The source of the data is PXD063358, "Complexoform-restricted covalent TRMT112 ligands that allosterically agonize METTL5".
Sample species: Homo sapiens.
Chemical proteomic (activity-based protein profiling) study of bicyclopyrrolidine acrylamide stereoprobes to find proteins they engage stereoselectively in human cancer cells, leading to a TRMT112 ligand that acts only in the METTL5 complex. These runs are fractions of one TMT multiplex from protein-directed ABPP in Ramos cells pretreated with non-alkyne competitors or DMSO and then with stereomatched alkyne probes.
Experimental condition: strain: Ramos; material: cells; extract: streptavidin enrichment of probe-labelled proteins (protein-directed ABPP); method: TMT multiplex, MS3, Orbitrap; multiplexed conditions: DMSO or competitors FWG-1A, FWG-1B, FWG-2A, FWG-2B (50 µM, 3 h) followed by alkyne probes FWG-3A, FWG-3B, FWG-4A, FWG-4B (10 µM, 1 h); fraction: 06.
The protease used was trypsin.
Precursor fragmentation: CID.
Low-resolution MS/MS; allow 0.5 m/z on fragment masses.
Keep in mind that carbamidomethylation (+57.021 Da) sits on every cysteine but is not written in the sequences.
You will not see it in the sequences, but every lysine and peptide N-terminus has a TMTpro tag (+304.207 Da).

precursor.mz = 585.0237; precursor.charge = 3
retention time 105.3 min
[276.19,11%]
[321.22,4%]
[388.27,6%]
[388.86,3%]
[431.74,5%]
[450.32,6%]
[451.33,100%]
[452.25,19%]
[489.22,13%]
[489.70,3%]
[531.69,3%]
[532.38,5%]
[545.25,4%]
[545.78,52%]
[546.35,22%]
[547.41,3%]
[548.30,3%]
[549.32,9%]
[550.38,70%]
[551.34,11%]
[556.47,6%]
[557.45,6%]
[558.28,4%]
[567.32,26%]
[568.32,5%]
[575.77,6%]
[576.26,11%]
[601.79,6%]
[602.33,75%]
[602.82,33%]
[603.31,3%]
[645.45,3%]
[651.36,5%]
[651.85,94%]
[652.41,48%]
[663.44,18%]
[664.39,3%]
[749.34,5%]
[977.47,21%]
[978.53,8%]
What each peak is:
ion	m/z
y2^2	276.19
y4^2	388.86
b5^2	431.74
y1	451.33
y1 13C	452.25
b6^2	489.22
y2-H2O	532.38
b7^2	545.78
y2	550.38
y2 13C	551.34
y7^2	567.32
b8^2	602.82
y3-H2O	645.45
b9^2	651.85
y3	663.44
y3 13C	664.39
b4	749.34
b6	977.47
b6 13C	978.53
Top candidate: DVTEIDILVK
Certainty: confident
Modifications: only the fixed ones; Formula: C67[13C]14H139N13[15N]4O24; Error: -2.1 ppm; Explained intensity: 68%; Bonds covered: 7 of 9; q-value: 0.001; Taxon: Homo sapiens; Neutral mass: 1752.049 Da; Order not fixed by the main ion series: D1-T3